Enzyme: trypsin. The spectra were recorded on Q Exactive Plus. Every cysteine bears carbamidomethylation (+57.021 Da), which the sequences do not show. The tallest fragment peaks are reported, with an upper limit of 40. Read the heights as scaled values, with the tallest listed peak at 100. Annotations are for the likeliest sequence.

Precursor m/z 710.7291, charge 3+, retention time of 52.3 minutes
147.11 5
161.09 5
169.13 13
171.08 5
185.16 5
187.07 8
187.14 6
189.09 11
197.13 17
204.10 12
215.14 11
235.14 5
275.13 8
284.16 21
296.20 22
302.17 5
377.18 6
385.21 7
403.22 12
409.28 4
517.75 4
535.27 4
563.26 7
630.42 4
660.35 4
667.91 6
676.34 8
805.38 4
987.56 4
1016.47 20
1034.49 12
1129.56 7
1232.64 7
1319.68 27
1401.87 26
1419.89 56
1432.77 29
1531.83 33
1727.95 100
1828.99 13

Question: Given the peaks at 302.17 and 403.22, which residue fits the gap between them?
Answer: The separation is 101.05, consistent with threonine (T) at residue mass 101.05.

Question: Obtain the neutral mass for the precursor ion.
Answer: Neutral mass = 3 × (m/z − 1.00728) = 2129.165 Da.

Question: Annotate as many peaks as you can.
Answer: y1 +K (147.11), y3++ +LI (187.14), y5 +KE (630.42), y8 +DEI (987.56), y10 +NM (1232.64), y11 +S (1319.68), y11++ (660.35), y12 +I (1432.77), y13 +V (1531.83), y15 +PV (1727.95), y16 +T (1828.99), b2 +ST (189.09), b3 +L (302.17), b4 +T (403.22), b2-H2O (171.08), b3-H2O (284.16), b4-H2O (385.21), a2 (161.09), PV-CO internal (169.13), PV internal (197.13), TL internal (215.14), PVV internal (296.20), PVVI internal (409.28)

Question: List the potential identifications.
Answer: STLTPVVISNMDEIKELIK
Probability: 0.99